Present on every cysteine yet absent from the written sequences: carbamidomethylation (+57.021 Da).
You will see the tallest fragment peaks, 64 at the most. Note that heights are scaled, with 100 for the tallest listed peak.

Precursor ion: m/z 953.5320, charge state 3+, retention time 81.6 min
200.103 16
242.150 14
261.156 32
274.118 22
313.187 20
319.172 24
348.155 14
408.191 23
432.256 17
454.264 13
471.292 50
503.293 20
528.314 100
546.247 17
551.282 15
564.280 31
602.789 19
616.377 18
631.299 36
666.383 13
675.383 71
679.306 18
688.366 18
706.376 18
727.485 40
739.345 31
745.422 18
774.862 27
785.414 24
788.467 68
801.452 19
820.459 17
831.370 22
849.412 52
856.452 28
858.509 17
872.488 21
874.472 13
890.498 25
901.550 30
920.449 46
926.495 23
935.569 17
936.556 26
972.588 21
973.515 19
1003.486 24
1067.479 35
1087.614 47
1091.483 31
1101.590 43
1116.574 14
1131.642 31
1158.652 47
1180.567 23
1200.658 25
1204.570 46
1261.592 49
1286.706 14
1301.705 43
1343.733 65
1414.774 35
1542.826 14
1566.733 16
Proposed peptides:
  YSLGTLALALQLAQAGQADAILFGPLNK isolated at M+1 (prob. 80%)
  YSLGTLALALELAQAGQADAILFGPLNK (prob. 10%)
Observed mass: 2857.574 Da (M+1 peak)
Peaks accounted for, assuming the first: y2 (261.156), y4 (471.292), y5 (528.314), y6 (675.383), y7 (788.467), y8 (901.550), y9 (972.588), y10 (1087.614), y11 (1158.652), y12 (1286.706), y13 (1343.733), y14 (1414.774), y15 (1542.826), b7 (706.376), b9 (890.498), b11 (1131.642), y4-NH3 (454.264), b7-H2O (688.366), b8-H2O (801.452), b9-H2O (872.488), int AQ (200.103), int LQ (242.150), int ALQ (313.187)

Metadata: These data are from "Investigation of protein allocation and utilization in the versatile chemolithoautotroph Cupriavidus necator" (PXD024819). Sampled organism(s): Cupriavidus necator H16. Proteolysis: trypsin. Instrument: Q Exactive HF; fragmentation: HCD.